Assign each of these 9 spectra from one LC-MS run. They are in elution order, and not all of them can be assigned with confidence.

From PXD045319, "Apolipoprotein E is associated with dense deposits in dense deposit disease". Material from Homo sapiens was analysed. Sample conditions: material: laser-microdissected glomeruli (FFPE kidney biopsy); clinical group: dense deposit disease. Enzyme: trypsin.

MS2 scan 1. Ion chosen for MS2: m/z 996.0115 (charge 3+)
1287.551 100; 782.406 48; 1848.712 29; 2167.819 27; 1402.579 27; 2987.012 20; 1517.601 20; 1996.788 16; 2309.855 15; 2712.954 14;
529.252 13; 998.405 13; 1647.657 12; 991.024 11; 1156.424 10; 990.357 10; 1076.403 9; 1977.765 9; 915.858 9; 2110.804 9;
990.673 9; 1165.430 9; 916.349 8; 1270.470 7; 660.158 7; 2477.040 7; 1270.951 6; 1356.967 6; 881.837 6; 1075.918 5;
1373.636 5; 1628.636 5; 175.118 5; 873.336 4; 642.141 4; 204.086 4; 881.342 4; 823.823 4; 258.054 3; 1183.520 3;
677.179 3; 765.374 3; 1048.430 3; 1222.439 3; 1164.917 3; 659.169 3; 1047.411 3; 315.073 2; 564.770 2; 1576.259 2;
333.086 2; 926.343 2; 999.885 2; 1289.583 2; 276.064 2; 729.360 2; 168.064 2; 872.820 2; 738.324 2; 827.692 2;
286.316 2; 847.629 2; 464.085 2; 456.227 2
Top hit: C[Pyro-carbamidomethyl]NGDNDC[Carbamidomethyl]GDFSDEDDC[Carbamidomethyl]ESEPRPPC[Carbamidomethyl]R (likely)
Neutral mass: 2985.013 Da
Matched peaks:
* 175.118 = y1
* 258.054 = b2
* 276.064 = internal DC[Carbamidomethyl]
* 315.073 = b3
* 333.086 = internal DC[Carbamidomethyl]G
* 456.227 = y7(2+)
* 529.252 = y4
* 642.141 = b6-17
* 659.169 = b6
* 765.374 = y6-17
* 782.406 = y6
* 823.823 = y13(2+)
* 872.820 = y14-17(2+)
* 881.342 = y14(2+)
* 881.837 = y14(2+) 13C
* 915.858 = y15-18(2+)
* 916.349 = y15-17(2+)
* 1287.551 = y10
* 1402.579 = y11
* 1517.601 = y12
* 1628.636 = y13-18
* 1848.712 = y15
* 1977.765 = y16-18
* 2110.804 = y17
* 2167.819 = y18
* 2309.855 = y19-18

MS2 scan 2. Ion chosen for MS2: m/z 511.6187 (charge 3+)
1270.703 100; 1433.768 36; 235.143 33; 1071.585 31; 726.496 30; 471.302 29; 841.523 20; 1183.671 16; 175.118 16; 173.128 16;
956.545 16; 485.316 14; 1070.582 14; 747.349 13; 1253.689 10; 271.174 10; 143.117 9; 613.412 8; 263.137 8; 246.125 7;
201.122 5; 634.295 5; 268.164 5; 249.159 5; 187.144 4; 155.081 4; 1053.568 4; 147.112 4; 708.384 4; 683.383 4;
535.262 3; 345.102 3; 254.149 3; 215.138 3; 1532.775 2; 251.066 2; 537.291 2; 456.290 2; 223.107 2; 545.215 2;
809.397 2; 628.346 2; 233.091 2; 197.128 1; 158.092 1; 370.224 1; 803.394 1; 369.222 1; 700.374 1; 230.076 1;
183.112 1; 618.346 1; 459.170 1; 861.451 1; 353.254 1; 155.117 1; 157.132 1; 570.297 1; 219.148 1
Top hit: VYSLNDDLKPAK[Methyl]R (toss-up); else VYSLNDDLK[Methyl]PAKR (toss-up)
Too few site-determining ions to place the modification firmly.
Neutral mass: 1531.834 Da
Matched peaks under the best match:
* 158.092 = y1-17
* 173.128 = internal SL-28
* 175.118 = y1
* 183.112 = internal SL-18
* 201.122 = internal SL
* 230.076 = internal ND
* 235.143 = a2
* 263.137 = b2
* 345.102 = internal NDD
* 485.316 = y4
* 613.412 = y5
* 708.384 = y12-18(2+)
* 726.496 = y6
* 841.523 = y7
* 956.545 = y8
* 1053.568 = y9-17
* 1070.582 = y9
* 1183.671 = y10
* 1253.689 = y11-17
* 1270.703 = y11
* 1433.768 = y12

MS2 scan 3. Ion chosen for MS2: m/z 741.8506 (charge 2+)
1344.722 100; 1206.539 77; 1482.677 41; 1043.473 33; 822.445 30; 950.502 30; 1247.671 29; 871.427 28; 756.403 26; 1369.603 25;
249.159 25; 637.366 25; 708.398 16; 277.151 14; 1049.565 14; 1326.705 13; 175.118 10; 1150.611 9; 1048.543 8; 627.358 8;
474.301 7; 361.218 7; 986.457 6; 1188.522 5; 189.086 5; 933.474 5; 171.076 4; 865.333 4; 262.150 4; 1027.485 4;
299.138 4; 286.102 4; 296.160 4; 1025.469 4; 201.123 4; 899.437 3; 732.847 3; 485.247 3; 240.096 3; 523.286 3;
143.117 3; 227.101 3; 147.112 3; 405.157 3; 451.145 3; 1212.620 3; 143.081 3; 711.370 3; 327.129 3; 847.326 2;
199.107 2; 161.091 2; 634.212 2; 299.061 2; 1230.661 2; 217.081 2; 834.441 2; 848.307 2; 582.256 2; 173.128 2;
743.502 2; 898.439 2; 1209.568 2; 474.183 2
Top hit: LYYGDDEK[Methyl]YFR (very likely)
Mass error: +2.7 ppm | Bond coverage: 9 of 10 | Neutral mass: 1481.687 Da
Matched peaks:
* 175.118 = y1
* 249.159 = a2
* 277.151 = b2
* 451.145 = internal YGDD
* 485.247 = y3
* 627.358 = y4
* 732.847 = prec-18(2+)
* 756.403 = y5
* 871.427 = y6
* 986.457 = y7
* 1025.469 = y8-18
* 1043.473 = y8
* 1188.522 = y9-18
* 1206.539 = y9
* 1369.603 = y10
* 1482.677 = prec

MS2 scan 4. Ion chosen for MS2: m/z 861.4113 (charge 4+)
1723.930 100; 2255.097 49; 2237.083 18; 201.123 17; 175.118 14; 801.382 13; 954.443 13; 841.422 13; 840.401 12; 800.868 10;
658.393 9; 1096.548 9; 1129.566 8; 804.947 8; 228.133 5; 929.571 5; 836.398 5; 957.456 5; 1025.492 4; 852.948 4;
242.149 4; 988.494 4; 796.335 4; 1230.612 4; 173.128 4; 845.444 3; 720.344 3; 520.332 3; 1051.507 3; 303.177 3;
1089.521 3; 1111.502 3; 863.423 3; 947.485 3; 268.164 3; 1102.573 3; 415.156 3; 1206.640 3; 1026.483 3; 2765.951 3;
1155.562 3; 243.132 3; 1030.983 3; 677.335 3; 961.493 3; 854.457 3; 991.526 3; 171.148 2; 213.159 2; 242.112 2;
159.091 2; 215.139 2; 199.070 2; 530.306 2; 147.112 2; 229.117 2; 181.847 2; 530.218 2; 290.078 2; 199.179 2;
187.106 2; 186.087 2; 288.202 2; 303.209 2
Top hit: no confident match
Neutral mass: 3441.616 Da

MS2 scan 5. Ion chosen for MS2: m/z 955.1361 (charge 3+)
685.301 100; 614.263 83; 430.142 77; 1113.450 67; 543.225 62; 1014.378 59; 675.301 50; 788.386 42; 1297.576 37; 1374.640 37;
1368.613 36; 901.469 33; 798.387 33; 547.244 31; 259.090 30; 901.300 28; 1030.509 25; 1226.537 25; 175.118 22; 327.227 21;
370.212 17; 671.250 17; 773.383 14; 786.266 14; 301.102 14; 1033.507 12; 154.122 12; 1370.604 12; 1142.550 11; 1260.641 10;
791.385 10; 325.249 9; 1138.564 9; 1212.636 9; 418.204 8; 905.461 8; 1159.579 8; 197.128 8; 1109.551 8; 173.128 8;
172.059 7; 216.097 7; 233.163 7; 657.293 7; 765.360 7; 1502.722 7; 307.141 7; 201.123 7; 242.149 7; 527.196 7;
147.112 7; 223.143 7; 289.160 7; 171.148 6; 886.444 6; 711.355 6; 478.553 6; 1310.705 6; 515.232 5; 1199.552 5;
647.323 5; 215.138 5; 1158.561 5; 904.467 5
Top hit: LTK[Formyl]DFSALESQLQDTQELLQEENR (very likely)
Mass error: -0.6 ppm | Bond coverage: 14 of 23 | Neutral mass: 2862.386 Da
Matched peaks:
* 175.118 = y1
* 197.128 = b2-18
* 215.138 = b2
* 289.160 = y2
* 418.204 = y3
* 547.244 = y4
* 657.293 = y5-18
* 675.301 = y5
* 773.383 = b7-18
* 788.386 = y6
* 791.385 = b7
* 901.469 = y7
* 904.467 = b8
* 1030.509 = y8
* 1033.507 = b9
* 1158.561 = y9
* 1374.640 = y11

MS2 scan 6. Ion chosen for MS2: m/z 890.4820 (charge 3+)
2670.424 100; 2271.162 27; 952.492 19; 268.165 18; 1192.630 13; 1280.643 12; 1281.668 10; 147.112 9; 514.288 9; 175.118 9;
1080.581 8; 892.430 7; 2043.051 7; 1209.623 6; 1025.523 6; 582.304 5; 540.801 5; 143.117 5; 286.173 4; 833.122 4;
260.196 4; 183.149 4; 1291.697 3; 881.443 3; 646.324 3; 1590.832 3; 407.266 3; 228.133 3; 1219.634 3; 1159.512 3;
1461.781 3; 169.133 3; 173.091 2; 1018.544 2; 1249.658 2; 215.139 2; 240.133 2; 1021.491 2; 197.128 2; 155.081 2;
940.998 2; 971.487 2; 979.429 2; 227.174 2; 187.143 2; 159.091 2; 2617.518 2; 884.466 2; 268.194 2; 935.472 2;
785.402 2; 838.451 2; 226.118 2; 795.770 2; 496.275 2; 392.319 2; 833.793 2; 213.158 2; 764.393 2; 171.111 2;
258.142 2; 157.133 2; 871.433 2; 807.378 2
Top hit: ATLLDIYK[Methyl]TGEAVAEKDSEITFIK (likely); else ATLLDIYKTGE[Methyl]AVAEKDSEITFIK (long shot)
Too few site-determining ions to place the modification firmly.
Neutral mass: 2668.424 Da
Matched peaks under the best match:
* 147.112 = y1
* 155.081 = b2-18
* 173.091 = b2
* 260.196 = y2
* 268.165 = b3-18
* 286.173 = b3
* 407.266 = y3
* 496.275 = b5-18
* 514.288 = b5
* 540.801 = y9(2+)
* 884.466 = prec-18(3+)
* 935.472 = y8-17
* 952.492 = y8
* 1080.581 = y9
* 1192.630 = y21(2+)
* 1209.623 = y10
* 1219.634 = b11
* 1280.643 = y11
* 2043.051 = y18
* 2271.162 = y20

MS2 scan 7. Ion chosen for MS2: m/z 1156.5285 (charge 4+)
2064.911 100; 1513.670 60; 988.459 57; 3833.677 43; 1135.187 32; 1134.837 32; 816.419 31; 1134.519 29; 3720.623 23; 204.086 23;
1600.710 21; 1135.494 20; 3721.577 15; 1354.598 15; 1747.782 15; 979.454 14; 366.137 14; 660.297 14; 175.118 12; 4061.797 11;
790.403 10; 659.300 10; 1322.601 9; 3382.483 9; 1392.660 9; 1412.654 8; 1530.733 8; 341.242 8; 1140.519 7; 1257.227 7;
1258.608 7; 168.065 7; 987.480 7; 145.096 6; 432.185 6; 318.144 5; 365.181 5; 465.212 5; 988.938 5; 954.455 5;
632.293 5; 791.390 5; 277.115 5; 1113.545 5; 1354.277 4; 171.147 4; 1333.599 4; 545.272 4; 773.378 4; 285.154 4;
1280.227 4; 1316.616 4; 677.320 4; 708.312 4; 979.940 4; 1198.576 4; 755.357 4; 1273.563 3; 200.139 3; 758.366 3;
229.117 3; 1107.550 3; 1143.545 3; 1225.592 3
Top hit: TAGYGINILGM[Oxidation]DPLSTPFDNEFYN[Deamidated]GLC[Carbamidomethyl]NRDRDGNTLTYYR at M+2 (toss-up); else TAGYGINILGM[Oxidation]DPLSTPFDN[Deamidated]EFYNGLC[Carbamidomethyl]NRDRDGNTLTYYR at M+2 (long shot); else TAGYGINILGM[Oxidation]DPLSTPFDNEFYNGLC[Carbamidomethyl]N[Deamidated]RDRDGNTLTYYR at M+2 (long shot)
Neutral mass: 4622.085 Da (M+2 peak)
Matched peaks under the best match:
* 145.096 = a2
* 175.118 = y1
* 432.185 = b5-18
* 545.272 = b6-18
* 660.297 = b7-17
* 677.320 = b7
* 773.378 = b8-17
* 790.403 = b8
* 816.419 = y6
* 987.480 = y8
* 1107.550 = b11
* 1258.608 = y10
* 3382.483 = y28-17

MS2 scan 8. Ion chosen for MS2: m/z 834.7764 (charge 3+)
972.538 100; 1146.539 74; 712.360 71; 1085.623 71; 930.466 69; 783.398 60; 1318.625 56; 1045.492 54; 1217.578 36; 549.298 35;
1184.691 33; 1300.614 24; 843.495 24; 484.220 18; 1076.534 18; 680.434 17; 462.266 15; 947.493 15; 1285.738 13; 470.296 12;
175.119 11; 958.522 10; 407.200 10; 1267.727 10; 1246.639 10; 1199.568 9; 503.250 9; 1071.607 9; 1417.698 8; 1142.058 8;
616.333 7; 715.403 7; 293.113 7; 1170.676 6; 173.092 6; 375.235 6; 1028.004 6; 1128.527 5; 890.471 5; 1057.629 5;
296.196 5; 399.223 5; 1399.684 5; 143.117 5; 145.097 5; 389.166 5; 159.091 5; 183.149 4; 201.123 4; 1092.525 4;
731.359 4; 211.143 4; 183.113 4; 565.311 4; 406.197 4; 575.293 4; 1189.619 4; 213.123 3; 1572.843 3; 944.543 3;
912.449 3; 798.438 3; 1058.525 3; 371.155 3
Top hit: VKVE[Methyl]PLYELVTATDFAYSSTVR (toss-up); else VK[Methyl]VEPLYELVTATDFAYSSTVR (long shot)
Too few site-determining ions to place the modification firmly.
Neutral mass: 2501.307 Da
Matched peaks under the best match:
* 145.097 = internal TA-28
* 173.092 = internal TA
* 175.119 = y1
* 183.113 = internal VT-18
* 201.123 = internal VT
* 211.143 = b2-17
* 293.113 = internal YE
* 375.235 = y3
* 389.166 = internal TATD
* 406.197 = internal LYE
* 462.266 = y4
* 470.296 = b4
* 503.250 = internal PLYE
* 549.298 = y5
* 616.333 = internal PLYEL
* 680.434 = b6
* 712.360 = y6
* 715.403 = internal PLYELV
* 783.398 = y7
* 843.495 = b7
* 912.449 = y8-18
* 930.466 = y8
* 944.543 = a8
* 972.538 = b8
* 1045.492 = y9
* 1057.629 = a9
* 1085.623 = b9
* 1128.527 = y10-18
* 1146.539 = y10
* 1184.691 = b10
* 1199.568 = y11-18
* 1217.578 = y11
* 1267.727 = b11-18
* 1285.738 = b11
* 1300.614 = y12-18
* 1318.625 = y12
* 1399.684 = y13-18
* 1417.698 = y13
* 1572.843 = b14

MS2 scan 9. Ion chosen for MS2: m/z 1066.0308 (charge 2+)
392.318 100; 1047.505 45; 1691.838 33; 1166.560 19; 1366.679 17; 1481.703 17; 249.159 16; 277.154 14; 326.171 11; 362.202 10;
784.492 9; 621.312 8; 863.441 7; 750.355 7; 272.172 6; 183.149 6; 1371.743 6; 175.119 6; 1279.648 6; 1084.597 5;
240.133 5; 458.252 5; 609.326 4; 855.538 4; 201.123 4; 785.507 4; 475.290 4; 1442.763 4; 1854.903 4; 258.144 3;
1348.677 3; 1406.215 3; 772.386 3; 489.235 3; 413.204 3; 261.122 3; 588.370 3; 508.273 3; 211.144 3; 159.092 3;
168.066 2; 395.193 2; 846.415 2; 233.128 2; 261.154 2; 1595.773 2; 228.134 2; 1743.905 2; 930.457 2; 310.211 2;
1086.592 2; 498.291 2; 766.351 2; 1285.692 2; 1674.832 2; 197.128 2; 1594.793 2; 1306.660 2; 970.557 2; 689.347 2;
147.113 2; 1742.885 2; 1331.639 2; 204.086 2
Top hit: YIYPLDSLTW[Oxidation]IEYWPR (likely)
Neutral mass: 2130.047 Da
Matched peaks:
* 159.092 = Imm-W
* 175.119 = y1
* 183.149 = internal PL-28
* 201.123 = internal SL
* 211.144 = internal PL
* 233.128 = internal YP-28
* 249.159 = a2
* 261.122 = internal YP
* 272.172 = y2
* 277.154 = b2
* 326.171 = internal PLD
* 413.204 = internal PLDS
* 458.252 = y3
* 489.235 = internal YPLD
* 621.312 = y4
* 750.355 = y5
* 863.441 = y6
* 1047.505 = y7-18
* 1166.560 = y8
* 1279.648 = y9
* 1348.677 = y10-18
* 1366.679 = y10
* 1481.703 = y11
* 1594.793 = y12
* 1691.838 = y13
* 1854.903 = y14